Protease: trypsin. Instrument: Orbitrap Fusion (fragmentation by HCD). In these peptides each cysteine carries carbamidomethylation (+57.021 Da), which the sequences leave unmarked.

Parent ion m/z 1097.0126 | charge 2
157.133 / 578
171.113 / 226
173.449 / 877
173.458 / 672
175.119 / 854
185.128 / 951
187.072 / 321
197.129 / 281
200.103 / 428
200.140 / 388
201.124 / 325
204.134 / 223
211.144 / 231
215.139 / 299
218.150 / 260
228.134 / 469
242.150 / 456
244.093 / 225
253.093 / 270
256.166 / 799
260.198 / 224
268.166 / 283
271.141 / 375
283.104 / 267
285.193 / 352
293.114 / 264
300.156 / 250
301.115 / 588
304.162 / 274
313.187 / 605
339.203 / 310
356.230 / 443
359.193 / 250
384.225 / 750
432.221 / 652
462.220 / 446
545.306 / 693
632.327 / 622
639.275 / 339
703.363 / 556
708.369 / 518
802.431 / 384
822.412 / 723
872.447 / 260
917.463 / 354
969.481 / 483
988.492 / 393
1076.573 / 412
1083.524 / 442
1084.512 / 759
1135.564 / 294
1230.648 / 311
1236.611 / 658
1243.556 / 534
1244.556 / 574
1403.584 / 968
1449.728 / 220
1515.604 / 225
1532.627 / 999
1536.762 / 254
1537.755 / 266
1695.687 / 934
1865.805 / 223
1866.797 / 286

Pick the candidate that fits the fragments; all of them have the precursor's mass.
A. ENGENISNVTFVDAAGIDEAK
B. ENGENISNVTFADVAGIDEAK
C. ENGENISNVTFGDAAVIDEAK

Option B: ENGENISNVTFADVAGIDEAK.

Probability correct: 0.90
Explained peaks:
200.140 → y2-H2O+
201.124 → y2-NH3+
218.150 → y2+
228.134 → internal-VAG
242.150 → internal-AGI
244.093 → b2+
283.104 → b3-H2O+
301.115 → b3+
462.220 → y4+
632.327 → y6+
639.275 → b6-H2O+
703.363 → y7+
802.431 → y8+
917.463 → y9+
988.492 → y10+
1135.564 → y11+
1236.611 → y12+
1449.728 → y14+
1536.762 → y15+
1537.755 → y15+ isotope